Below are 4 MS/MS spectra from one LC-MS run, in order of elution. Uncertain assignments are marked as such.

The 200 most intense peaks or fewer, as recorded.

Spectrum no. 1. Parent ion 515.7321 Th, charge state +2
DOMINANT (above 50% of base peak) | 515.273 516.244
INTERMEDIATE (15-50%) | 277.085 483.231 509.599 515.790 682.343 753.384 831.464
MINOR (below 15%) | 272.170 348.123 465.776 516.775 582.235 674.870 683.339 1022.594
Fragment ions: b2 277.085; b3 348.123; p-CH4SO(2+) 483.231; y6 682.343; y7 753.384
Top hit: M(ox)EAPTYSSK at M+1
Posterior probability: 0.60

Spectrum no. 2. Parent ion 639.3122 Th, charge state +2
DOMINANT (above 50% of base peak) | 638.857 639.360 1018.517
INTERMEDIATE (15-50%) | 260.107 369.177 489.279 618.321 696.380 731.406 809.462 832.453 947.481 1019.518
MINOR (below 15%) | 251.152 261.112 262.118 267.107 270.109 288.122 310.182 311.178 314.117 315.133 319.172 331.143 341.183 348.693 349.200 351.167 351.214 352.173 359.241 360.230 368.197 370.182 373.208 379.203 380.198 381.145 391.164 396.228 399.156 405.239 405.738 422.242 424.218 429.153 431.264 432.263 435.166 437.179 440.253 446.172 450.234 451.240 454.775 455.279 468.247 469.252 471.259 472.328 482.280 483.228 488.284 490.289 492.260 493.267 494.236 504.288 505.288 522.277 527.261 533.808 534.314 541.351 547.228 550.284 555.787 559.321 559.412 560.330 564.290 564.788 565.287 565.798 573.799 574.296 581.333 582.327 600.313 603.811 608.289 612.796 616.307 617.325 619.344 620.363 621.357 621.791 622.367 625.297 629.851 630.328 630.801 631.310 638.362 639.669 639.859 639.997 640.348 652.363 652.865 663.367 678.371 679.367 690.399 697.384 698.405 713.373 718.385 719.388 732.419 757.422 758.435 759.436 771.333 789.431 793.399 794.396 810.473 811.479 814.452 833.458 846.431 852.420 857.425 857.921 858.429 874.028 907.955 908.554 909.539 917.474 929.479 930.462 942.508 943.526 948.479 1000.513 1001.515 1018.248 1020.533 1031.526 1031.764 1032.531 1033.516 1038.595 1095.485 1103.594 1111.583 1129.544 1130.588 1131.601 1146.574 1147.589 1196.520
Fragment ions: b2 260.107; b2 isotope 261.112; b2 2nd isotope 262.118; b3-NH3 314.117; QAD internal 315.133; y3 319.172; b3 331.143; b4 446.172; y5 489.279; y11-H2O(2+) 564.788; y11-H2O(2+) isotope 565.287; y6-H2O 600.313; y6 618.321; p-NH3(2+) 630.801; y7 731.406; b7-H2O 771.333; y8 832.453; y8 isotope 833.458; y9-NH3 930.462; y9 947.481; y9 isotope 948.479; y10-H2O 1000.513; y10-H2O isotope 1001.515; y10 1018.517; y10 isotope 1019.518; y11-NH3 1129.544; y11 1146.574
Top hit: MQADTLEGLSGR
Posterior probability: 0.99
Backbone bonds with an ion: 8 of 11; Source protein: PilZ domain-containing protein (MXAN_0029, Q1DGB1); Residues: 15-26; Species: Myxococcus xanthus

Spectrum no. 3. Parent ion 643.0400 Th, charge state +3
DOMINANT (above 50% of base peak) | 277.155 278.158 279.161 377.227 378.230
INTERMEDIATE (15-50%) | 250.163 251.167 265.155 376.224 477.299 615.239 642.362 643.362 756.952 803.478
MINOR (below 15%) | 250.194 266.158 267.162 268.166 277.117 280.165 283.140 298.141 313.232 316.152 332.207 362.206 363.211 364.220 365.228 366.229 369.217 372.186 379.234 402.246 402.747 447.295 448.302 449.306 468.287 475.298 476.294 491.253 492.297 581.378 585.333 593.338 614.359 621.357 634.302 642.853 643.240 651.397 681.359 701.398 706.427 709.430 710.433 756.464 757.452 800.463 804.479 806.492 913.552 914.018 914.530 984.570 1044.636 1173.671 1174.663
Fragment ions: b3-H2O 298.141; b3 316.152; PLTG internal 369.217; b7(2+) 377.227; y7(2+) 402.246; y7(2+) isotope 402.747; PLKE internal 468.287; y4 492.297; y5 593.338; y11(2+) 651.397; y6 706.427; PLKELQ internal 709.430; PLKELQ internal isotope 710.433; y13(2+) 756.464; y7 803.478; y7 isotope 804.479; y16(2+) 914.018; y8-NH3 914.530; y9 1044.636; y10 1173.671
Top hit: VDTVPLKELQPLTGFIR at M+1
Posterior probability: 0.99
Backbone bonds with an ion: 10 of 16; Source protein: Cys-tRNA(Pro)/Cys-tRNA(Cys) deacylase (MXAN_2533, Q1D9C1); Residues: 82-98; Species: Myxococcus xanthus

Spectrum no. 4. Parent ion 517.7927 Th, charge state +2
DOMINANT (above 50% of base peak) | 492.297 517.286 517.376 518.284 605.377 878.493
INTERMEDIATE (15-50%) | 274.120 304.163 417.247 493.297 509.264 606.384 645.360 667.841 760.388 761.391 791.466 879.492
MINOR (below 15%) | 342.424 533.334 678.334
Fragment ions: SW internal 274.120; y4 492.297; y4 isotope 493.297; y5 605.377; y5 isotope 606.384; y6 791.466; y7 878.493; y7 isotope 879.492
Top hit: GVSWLGFLR
Posterior probability: 0.99
Backbone bonds with an ion: 4 of 8; Source protein: SNF2/helicase domain protein (MXAN_2859, Q1D8F3); Residues: 568-576; Species: Myxococcus xanthus

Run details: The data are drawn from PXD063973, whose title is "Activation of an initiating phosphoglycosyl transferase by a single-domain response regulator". Derived from Myxococcus xanthus DK 1622. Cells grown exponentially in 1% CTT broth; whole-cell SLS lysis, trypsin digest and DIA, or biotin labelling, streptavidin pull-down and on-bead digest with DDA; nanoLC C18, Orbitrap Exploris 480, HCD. Sample details: strain: DK1622 background; material: cells. The protease here was trypsin. Fragmentation was carried out by HCD, with Orbitrap Exploris 480 as the instrument.